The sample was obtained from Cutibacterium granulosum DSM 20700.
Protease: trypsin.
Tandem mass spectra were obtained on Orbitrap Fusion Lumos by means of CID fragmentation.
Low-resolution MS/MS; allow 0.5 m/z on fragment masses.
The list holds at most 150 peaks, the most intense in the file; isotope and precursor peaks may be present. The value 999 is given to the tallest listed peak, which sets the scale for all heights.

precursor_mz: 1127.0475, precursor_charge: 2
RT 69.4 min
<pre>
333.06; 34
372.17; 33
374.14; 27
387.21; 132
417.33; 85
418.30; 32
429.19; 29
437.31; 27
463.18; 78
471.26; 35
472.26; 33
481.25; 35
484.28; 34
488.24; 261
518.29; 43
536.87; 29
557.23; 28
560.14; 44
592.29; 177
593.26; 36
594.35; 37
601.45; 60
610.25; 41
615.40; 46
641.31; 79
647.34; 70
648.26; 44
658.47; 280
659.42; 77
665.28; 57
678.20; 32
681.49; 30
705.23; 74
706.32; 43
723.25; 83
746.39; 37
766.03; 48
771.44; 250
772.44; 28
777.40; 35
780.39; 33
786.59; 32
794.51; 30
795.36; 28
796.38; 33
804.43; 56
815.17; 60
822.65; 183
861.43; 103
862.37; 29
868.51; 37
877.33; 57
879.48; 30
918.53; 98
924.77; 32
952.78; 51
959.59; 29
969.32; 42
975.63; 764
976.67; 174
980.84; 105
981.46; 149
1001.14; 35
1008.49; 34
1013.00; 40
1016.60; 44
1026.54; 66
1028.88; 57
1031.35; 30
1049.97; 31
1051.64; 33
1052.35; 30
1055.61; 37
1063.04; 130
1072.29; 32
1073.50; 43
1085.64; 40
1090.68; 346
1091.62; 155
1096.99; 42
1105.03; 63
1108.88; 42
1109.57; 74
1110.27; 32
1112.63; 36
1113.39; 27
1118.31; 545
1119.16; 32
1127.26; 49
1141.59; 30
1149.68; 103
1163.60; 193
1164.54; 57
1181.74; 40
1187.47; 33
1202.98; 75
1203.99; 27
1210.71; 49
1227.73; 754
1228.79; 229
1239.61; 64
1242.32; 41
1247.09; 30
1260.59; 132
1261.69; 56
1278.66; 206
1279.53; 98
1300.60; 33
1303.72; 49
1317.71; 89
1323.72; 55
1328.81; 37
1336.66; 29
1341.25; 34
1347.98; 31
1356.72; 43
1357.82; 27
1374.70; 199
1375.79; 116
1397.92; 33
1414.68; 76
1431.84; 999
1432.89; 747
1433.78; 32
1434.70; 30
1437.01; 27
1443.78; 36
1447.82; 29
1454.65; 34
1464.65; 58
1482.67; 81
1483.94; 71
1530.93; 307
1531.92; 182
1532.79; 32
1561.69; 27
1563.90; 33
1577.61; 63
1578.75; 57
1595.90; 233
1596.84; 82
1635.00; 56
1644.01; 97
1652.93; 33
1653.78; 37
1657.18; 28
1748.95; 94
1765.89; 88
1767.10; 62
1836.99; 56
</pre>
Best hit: EYGMELVGFHDGFLGLAQNR
Estimated confidence: very high, 99%
Chemical formula: C101H149N27O30S
Mass error: +5.3 ppm
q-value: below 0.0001
Protein match: ATP-dependent 6-phosphofructokinase (pfkA, U1FCF5)
Taxon: Cutibacterium granulosum
Assigned peaks: 1431.84 is y13; 975.63 is y9; 1227.73 is y11; 1432.89 is y13 M+1; 1118.31 is precursor-H2O++; 1090.68 is y10; 1530.93 is y14; 658.47 is y6; 488.24 is y4; 771.44 is y7; 1595.90 is b14; 1228.79 is y11 M+1; 1278.66 is b11; 1374.70 is y12; 1163.60 is b10; 822.65 is y15++ or b7; 1531.92 is y14 M+1; 592.29 is b5-H2O; 976.67 is y9 M+1; 1091.62 is y10 M+1; 1260.59 is b11-H2O; 1375.79 is y12 M+1; 861.43 is b8-H2O; 1279.53 is b11 M+1; 918.53 is y8; 1644.01 is y15; 1748.95 is b16-NH3; 1317.71 is b12-H2O; 1765.89 is b16; 417.33 is y3; 1596.84 is b14 M+1; 1482.67 is b13; 463.18 is b4-H2O; 659.42 is y6 M+1; 1026.54 is b9; 601.45 is y5; 1464.65 is b13-H2O; 1164.54 is b10 M+1; 1836.99 is b17; 1261.69 is b11-H2O M+1; 804.43 is b7-H2O; 1210.71 is y11-NH3; 610.25 is b5; 1653.78 is b15 M+1; 593.26 is b5-H2O M+1; 481.25 is b4; 1008.49 is b9-H2O; 1652.93 is b15; 418.30 is y3 M+1; 879.48 is b8; 794.51 is a7; 862.37 is b8-H2O M+1; 772.44 is y7 M+1